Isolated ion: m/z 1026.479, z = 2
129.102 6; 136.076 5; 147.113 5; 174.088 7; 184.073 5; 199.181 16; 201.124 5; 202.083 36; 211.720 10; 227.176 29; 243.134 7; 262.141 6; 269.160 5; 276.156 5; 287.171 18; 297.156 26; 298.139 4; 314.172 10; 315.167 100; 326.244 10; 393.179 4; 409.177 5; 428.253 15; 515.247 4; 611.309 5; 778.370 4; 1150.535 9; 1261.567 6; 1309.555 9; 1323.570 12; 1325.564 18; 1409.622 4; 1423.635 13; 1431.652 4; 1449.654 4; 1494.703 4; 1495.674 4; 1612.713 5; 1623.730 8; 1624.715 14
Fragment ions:
| m/z | ion |
|---|---|
| 147.113 | y1 |
| 262.141 | y2 |
| 409.177 | y3 |
| 1325.564 | y10 |
| 1495.674 | y12 |
| 1624.715 | y13 |
| 202.083 | b2 |
| 315.167 | b3 |
| 428.253 | b4 |
| 129.102 | y1-H2O |
| 1261.567 | y10-CH4SO |
| 184.073 | b2-H2O |
| 297.156 | b3-H2O |
| 298.139 | b3-NH3 |
| 611.309 | b6-NH3 |
| 174.088 | a2 |
| 287.171 | a3 |
| 199.181 | LI-CO internal |
| 201.124 | SL internal |
| 227.176 | LI internal |
| 243.134 | IE internal |
| 314.172 | IEA internal |
First choice: NSLIEAVC[+71.0371]ELDEE[+14.0157]LM[+15.9949]DK, very weak; or NSLIEAVC[+71.0371]E[+14.0157]LDEELM[+15.9949]DK, very weak; or NSLIEAVC[+71.0371]ELDE[+14.0157]ELM[+15.9949]DK, very weak; or NSLIEAVC[+71.0371]ELD[+14.0157]EELM[+15.9949]DK, very weak
Measured neutral mass: 2050.943 Da

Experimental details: Sampled organism(s): Bacillus subtilis subsp. subtilis str. 168. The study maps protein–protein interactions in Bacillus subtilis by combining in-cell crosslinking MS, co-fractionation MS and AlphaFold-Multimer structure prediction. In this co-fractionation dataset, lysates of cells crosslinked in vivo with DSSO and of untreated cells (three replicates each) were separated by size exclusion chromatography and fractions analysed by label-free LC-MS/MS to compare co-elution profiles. Conditions of this sample: strain: 168. Peptides were produced with trypsin as the protease. MS used: Q Exactive.